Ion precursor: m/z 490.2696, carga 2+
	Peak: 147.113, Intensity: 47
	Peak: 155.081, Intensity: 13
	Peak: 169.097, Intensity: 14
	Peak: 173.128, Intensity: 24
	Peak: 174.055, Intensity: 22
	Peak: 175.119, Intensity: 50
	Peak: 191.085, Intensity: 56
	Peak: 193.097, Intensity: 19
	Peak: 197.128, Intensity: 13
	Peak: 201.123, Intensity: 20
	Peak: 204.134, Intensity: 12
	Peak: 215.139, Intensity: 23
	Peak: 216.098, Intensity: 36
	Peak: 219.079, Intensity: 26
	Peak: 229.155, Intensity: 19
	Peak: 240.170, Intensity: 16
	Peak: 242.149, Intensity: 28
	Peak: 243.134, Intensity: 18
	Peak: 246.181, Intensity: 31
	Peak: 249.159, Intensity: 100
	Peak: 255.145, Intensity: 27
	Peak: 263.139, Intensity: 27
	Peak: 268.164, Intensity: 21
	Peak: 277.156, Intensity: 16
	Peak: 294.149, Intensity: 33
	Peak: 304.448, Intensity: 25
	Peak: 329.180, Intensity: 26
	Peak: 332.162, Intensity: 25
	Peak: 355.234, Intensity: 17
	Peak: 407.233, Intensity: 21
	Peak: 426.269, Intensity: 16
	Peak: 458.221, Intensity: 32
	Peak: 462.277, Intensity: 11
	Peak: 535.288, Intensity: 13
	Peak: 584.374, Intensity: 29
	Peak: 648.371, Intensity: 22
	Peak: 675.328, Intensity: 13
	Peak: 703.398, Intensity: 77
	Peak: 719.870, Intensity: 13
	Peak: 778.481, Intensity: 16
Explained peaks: 147.113 (y1); 155.081 (b2-CH4SO); 191.085 (a2); 219.079 (b2); 268.164 (b3-CH4SO); 294.149 (y2); 332.162 (b3); 355.234 (int(ILQ)); 407.233 (y3); 426.269 (int(AILQ)); 535.288 (y4); 584.374 (y5-CH4SO); 648.371 (y5)
Sequence: M(+15.99)AILQIM(+15.99)K
Match confidence: secure
Formula: C42H78N10O12S2
Theoretical neutral mass: 978.5242 Da
Explained intensity: 32%
Backbone bonds with an ion: 6 of 7
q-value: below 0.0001
Species: Homo sapiens
Observed mass: 978.525 Da
Residues the ladder does not order: M1-A2

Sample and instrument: Species of origin: Homo sapiens. The sample: material: cells; extract: streptavidin pull-down of biotinylated proteins. Digested with trypsin. Tandem mass spectra were obtained on Q Exactive HF. Multiply charged fragments may be listed at their singly charged m/z, since the data were charge-deconvoluted.